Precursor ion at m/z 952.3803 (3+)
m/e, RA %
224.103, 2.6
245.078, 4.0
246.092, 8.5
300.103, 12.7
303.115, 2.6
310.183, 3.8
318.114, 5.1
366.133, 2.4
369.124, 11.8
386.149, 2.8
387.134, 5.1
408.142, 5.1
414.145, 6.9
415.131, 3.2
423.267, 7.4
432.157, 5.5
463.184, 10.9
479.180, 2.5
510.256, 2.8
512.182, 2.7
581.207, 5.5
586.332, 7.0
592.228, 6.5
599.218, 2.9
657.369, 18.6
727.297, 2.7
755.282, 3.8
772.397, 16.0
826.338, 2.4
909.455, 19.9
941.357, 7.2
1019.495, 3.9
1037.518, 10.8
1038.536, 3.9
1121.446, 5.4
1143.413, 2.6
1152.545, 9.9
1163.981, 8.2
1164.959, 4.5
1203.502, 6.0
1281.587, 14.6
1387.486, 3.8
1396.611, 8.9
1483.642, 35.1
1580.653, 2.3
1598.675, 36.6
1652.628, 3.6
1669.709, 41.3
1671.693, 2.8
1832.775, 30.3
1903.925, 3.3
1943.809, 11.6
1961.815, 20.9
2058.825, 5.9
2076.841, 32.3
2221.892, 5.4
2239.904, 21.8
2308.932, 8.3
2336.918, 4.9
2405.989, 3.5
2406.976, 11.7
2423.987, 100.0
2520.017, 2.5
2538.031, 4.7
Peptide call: EGMNPSYDEYADSDEDQHDAYLER(+6)
Match confidence: 0.99
Error: -1.8 ppm
Intensity explained: 88%
Backbone bonds with an ion: 20 of 23
Marked peaks:
y2 310.18
y3 423.27
y4 586.33
y5 657.37
y6 772.40
y7 909.46
y8 1037.52
y9 1152.55
y10 1281.59
y11 1396.61
y12 1483.64
y13 1598.68
y14 1669.71
y15 1832.78
y16 1961.82
y17 2076.84
y18 2239.90
y19(2+) 1163.98
y20 2423.99
y21 2538.03
b3 318.11
b4 432.16
y8-H2O 1019.50
y8-H2O(2+) 510.26
y13-H2O 1580.65
y16-H2O 1943.81
y17-H2O 2058.83
y18-H2O 2221.89
y19-H2O 2308.93
y20-H2O 2405.99
y20-NH3 2406.98
y20-H2O(2+) 1203.50
y21-H2O 2520.02
b3-H2O 300.10
b4-H2O 414.15
b4-NH3 415.13
b5-NH3 512.18
b6-NH3 599.22
int DE 245.08
int MN 246.09
int GMN 303.12
int SYD 366.13
int YDE 408.14
int PSYD 463.18
int DEYA 479.18
int PSYDE 592.23

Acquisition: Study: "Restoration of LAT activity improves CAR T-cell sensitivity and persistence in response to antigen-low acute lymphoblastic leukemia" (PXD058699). Organism: Homo sapiens. The proteins underwent trypsin digestion. Tandem mass spectra were obtained on Q Exactive HF-X. Note that fragments of known charge are reported as if singly charged.